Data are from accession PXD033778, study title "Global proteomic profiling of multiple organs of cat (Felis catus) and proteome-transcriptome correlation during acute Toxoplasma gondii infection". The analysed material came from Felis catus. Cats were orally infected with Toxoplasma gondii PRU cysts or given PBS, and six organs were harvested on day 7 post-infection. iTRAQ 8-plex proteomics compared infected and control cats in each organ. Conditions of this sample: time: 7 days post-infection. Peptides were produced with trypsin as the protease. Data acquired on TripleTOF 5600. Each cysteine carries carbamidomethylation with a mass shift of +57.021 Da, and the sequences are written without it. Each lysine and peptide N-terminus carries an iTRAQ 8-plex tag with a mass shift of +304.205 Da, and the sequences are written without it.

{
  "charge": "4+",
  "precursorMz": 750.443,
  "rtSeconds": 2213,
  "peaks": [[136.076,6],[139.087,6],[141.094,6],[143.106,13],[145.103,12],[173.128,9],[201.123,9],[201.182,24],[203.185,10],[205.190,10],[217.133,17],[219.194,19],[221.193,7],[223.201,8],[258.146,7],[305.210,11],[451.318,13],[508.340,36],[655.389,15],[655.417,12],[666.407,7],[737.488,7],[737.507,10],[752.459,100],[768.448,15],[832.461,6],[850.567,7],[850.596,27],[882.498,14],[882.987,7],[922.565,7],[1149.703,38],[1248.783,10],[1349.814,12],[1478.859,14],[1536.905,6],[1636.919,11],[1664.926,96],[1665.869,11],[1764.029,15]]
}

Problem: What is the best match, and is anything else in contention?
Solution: KLPSDVTEGEVISLGLPFGK
Confidence: secure, 99%
Other candidates: nothing close

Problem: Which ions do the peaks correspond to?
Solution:
451.318	y1
508.340	y2
655.417	y3
752.459	y4
922.565	y6
737.507	b1
850.596	b2
1149.703	b5
1248.783	b6
1349.814	b7
1478.859	b8
768.448	b9²⁺
1664.926	b10
882.498	b11²⁺
666.407	b7-H2O²⁺
173.128	internal VT-CO
201.123	internal VT
258.146	internal SLG
305.210	tag ion

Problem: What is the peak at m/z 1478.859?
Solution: The peak at m/z 1478.859 belongs to b8, i.e. the first 8 residues (KLPSDVTE), charge 1+.

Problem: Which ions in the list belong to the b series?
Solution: b1, b2, b5, b6, b7, b8, b9, b10 and b11.

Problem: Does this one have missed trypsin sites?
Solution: 1 left uncut: after K1.

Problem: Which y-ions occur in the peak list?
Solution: y1, y2, y3, y4 and y6.